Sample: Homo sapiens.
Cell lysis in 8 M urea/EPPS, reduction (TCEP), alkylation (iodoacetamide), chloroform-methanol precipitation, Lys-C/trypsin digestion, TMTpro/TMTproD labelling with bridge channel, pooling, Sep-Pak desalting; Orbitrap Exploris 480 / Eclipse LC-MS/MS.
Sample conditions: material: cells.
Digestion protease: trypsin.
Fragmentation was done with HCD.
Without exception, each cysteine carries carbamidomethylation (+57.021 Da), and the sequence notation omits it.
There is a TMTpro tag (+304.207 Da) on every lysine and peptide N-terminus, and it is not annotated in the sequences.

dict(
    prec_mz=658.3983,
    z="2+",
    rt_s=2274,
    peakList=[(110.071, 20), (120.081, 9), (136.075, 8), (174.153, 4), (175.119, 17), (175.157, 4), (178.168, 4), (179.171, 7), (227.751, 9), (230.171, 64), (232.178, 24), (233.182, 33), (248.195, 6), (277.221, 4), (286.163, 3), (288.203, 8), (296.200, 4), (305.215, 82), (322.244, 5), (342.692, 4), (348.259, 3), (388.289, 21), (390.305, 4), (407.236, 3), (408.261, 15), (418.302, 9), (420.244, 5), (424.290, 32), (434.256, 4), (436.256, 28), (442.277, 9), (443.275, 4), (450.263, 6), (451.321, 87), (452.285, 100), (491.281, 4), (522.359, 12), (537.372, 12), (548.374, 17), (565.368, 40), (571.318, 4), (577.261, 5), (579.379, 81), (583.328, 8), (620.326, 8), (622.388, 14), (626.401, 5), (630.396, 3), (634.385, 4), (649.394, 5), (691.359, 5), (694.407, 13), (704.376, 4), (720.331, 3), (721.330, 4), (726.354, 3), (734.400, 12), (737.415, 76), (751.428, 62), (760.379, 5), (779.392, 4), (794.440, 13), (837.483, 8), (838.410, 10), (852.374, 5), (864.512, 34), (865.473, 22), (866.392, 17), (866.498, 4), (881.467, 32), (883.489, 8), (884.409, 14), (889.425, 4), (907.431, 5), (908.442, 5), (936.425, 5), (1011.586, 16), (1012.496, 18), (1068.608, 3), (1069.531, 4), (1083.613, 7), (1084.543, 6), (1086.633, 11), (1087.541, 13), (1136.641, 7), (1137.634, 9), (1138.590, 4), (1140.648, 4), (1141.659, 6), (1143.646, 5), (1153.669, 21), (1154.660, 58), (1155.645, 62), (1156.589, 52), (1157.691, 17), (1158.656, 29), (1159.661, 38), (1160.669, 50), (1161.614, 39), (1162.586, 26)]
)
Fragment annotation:
120.08 → Imm-F
305.22 → cleaved tag
424.29 → a1
451.32 → y1
452.29 → b1
522.36 → y2
537.37 → a2
565.37 → b2
579.38 → y3
622.39 → b3
649.39 → precursor-H2O^2+
694.41 → y4
734.40 → y5-NH3
737.42 → b4
751.43 → y5
794.44 → b5
837.48 → a6
864.51 → y6
865.47 → b6
Proposed sequence: FIGDGAK (prob. 99%)
PTMs: only the fixed ones
Calculated mass: 1314.7793 Da
Precursor error: +2.1 ppm
Matched intensity: 41%
Bond coverage: 6 of 6
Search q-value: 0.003
Organism: Homo sapiens
Observed mass: 1314.782 Da
Order taken from the database: none